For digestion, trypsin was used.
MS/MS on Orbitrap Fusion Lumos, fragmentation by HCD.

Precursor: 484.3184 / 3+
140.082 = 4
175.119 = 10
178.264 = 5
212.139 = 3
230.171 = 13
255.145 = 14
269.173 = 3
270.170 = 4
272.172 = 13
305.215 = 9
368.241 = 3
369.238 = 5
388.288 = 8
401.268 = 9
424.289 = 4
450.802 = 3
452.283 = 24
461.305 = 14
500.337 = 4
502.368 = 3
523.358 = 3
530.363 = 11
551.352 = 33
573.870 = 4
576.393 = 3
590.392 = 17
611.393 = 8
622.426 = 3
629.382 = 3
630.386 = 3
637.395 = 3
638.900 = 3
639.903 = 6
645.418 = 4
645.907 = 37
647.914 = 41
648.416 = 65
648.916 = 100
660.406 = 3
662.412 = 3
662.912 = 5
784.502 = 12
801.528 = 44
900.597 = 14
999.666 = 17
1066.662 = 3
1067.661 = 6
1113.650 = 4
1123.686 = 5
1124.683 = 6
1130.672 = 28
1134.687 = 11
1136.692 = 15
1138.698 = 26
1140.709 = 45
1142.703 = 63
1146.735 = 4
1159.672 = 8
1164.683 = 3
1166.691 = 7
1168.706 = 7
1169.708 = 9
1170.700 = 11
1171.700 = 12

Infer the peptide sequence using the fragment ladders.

For the precursor at m/z 484.3184 in charge state 3+, the neutral mass is 1449.933 Da.

Starting from water plus a proton (19.018), the y series reads from the C-terminus:
y1 175.119: +156.101 = R
y2 272.172: +97.053 = P
y4 801.528: +529.356 = tentatively K(+304.21) + P, order unknown
y5 900.597: +99.069 = V
y6 999.666: +99.069 = V
Interval from the last y ion to the full peptide (MH+): 451.27 = F with the terminal +304.21

b ladder (N-terminus first), start = proton (1.007):
b1 452.283: +451.276 = F with the terminal +304.21
b2 551.352: +99.069 = V

From these steps alone: (+304.21)-FVV[529.356 Da]PR.

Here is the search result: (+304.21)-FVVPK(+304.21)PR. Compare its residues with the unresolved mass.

529.356 Da is PK(+304.21), whose residues add up to 529.355.
The peptide's calculated mass is 1449.932 Da.

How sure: confident
Peak labels:
ion	m/z
y1	175.12
y2	272.17
y4	801.53
y4^2+	401.27
y5	900.60
y5^2+	450.80
y6	999.67
y6^2+	500.34
b1	452.28
b2	551.35
b5^2+	590.39
y2-NH3	255.15
y4-NH3	784.50
a1	424.29
a2	523.36
a3	622.43
whole tag	305.22